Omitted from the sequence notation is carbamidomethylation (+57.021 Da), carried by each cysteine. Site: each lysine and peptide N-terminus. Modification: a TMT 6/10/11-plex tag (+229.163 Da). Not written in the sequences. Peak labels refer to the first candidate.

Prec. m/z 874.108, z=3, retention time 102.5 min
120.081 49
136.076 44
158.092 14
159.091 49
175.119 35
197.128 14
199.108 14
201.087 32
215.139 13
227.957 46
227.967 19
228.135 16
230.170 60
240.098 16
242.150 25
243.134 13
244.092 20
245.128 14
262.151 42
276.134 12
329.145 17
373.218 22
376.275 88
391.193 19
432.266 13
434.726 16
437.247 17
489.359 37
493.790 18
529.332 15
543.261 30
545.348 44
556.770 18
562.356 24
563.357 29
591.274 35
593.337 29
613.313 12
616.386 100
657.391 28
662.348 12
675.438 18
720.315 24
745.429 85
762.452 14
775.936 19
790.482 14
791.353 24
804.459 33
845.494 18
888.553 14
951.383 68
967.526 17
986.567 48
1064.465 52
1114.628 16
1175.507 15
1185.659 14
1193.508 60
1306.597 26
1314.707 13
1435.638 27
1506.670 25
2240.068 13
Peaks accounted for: 158.092 (y1-NH3); 175.119 (y1); 197.128 (internal TL-H2O); 201.087 (internal AE); 215.139 (internal TL); 230.170 (intact tag); 242.150 (internal QL); 243.134 (internal EI); 262.151 (y2); 329.145 (internal AEQ); 391.193 (y3); 432.266 (b2); 545.348 (b3); 591.274 (y5); 616.386 (b4); 720.315 (y6); 745.429 (b5); 791.353 (y7); 951.383 (y8); 986.567 (b7); 1064.465 (y9); 1114.628 (b8); 1175.507 (y10-H2O); 1185.659 (b9); 1193.508 (y10); 1306.597 (y11); 1314.707 (b10); 1435.638 (y12); 1506.670 (y13)
What it could be:
1. TTLAEQLQAEIELCAEAEESR - 0.99
Elemental formula: C106[13C]4H183N28[15N]O42S
Monoisotopic mass: 2619.2901 Da
Bonds covered: 17 of 20
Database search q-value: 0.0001
Measured neutral mass: 2619.302 Da

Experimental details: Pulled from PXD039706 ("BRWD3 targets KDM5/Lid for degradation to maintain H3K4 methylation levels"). The sample analysed here came from Drosophila melanogaster. Conditions of this sample: material: embryos; time: 18-24 h after egg laying; extract: anti-HA immunoprecipitation; mixed conditions: BRWD3-HA IP and Oregon-R control IP, 3 replicates each. Digestion protease: trypsin. The fragmentation method was HCD, and the measurements were made on Orbitrap Fusion.